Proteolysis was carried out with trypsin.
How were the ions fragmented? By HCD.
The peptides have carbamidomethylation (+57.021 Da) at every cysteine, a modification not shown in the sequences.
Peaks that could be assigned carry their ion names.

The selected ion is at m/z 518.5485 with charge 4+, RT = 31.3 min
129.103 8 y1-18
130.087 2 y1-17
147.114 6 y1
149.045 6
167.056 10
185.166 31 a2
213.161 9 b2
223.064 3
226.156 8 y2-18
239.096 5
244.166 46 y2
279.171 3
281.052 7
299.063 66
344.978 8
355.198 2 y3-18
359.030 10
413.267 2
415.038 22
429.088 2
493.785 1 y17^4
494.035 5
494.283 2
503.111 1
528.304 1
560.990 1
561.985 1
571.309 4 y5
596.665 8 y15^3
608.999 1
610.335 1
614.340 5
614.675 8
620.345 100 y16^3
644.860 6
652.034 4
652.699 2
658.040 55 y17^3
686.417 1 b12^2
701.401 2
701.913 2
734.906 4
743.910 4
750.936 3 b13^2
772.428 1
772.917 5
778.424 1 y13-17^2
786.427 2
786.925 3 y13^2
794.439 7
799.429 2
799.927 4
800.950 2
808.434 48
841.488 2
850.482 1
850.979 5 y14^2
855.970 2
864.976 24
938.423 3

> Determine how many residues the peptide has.
Number of residues: 18.

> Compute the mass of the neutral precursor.
With 1.00728 as the proton mass, (m/z − 1.00728) × 4 = 2070.165 Da.

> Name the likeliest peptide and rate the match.
VLASKTARRIFQEPTEPK (prob. 0.99)